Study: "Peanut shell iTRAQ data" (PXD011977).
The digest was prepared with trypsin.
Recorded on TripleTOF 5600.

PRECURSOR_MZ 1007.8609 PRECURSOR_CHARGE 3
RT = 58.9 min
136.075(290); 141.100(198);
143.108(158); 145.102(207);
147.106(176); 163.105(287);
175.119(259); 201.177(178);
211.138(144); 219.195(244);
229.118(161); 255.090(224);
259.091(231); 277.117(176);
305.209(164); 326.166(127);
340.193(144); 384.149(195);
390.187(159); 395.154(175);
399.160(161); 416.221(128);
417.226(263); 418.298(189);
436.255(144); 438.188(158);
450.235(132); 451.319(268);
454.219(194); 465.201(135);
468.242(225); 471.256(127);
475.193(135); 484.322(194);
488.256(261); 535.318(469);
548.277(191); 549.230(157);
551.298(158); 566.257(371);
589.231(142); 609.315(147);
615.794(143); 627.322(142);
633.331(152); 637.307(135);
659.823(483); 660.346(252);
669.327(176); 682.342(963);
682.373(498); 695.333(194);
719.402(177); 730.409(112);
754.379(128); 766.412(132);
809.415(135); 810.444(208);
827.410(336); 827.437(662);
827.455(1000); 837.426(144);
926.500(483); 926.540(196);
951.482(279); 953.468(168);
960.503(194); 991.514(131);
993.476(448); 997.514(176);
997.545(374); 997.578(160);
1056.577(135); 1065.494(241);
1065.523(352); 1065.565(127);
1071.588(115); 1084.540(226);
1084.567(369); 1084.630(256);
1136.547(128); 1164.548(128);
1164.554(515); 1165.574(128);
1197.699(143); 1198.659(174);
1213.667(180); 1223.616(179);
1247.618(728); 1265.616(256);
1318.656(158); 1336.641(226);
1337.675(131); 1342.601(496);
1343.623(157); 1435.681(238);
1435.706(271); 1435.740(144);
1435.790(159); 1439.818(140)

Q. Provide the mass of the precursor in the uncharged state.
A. 3020.561 Da. Working: subtract the proton mass 1.00728 from the m/z, then multiply by 3.

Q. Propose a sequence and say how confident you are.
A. (itraq8)-MVM(ox)PGDNVTAVFELISAVPLEQGQR (almost certain)

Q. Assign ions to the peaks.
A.
ion	m/z
y1	175.119
whole tag	305.209
int. PGDN	384.149
b1	436.255
int. PLEQ	468.242
y4	488.256
b2	535.318
b3	682.342
y7-H2O	809.415
y7	827.437
y8	926.500
y9	997.545
b7	1065.494
y10	1084.567
b8	1164.554
b9-H2O	1247.618
b9	1265.616
b10-H2O	1318.656
b10	1336.641
b11	1435.706

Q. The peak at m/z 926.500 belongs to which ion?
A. You are looking at y8 at m/z 926.500, which corresponds to the last 8 residues (VPLEQGQR), charge 1+.

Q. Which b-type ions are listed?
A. b1, b2, b3, b7, b8, b9, b10 and b11.

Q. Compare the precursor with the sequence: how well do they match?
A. The theoretical value, m/z 1007.8612, yields a relative error of -0.3 ppm.